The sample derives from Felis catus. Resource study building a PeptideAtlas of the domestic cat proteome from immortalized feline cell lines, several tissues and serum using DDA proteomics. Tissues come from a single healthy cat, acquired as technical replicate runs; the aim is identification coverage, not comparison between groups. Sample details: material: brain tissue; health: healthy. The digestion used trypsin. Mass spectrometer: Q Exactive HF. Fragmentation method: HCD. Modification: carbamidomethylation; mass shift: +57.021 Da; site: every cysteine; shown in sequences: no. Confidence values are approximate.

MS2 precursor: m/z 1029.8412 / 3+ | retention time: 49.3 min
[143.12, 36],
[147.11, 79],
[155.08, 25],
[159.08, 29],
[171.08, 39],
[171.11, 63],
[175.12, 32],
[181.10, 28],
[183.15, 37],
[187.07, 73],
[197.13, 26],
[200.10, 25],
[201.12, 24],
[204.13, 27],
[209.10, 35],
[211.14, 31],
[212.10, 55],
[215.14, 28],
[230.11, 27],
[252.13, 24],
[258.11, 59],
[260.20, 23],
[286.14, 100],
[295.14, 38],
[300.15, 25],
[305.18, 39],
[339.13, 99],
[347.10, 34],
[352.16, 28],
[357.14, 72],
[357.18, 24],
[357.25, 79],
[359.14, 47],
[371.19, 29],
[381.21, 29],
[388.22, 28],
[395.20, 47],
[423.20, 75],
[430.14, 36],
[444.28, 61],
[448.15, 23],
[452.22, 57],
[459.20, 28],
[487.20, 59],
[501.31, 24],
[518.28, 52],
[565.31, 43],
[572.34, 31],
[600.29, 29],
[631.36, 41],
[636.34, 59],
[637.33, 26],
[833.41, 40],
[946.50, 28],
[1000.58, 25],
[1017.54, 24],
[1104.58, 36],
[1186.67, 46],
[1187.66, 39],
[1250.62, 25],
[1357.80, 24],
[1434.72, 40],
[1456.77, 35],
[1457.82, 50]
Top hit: VADALTQAVAHM[Oxidation]DDLPTAM[Oxidation]SALSDLHAYK (prob. 0.90)
Elemental formula: C132H211N35O46S2
Calculated mass: 3086.4689 Da
Matched intensity: 26%
Cleavages seen: 11 of 28
Measured neutral mass: 3086.502 Da
Matched peaks: 147.11 (y1) | 381.21 (y3) | 518.28 (y4) | 631.36 (y5) | 833.41 (y7) | 946.50 (y8) | 1017.54 (y9) | 1104.58 (y10) | 171.11 (b2) | 286.14 (b3) | 357.18 (b4) | 143.12 (a2) | 258.11 (int. ADA) | 300.15 (int. DAL) | 371.19 (int. ADAL)
Apparently also in the isolation window: ADCTITM[Oxidation]ADSDLLALM[Oxidation]TGK/2 at m/z 1029.98, with 187.07 (b2) | 204.13 (y2) | 305.18 (y3) | 347.10 (b3) | 448.15 (b4) | 452.22 (y4) | 565.31 (y5) | 636.34 (y6)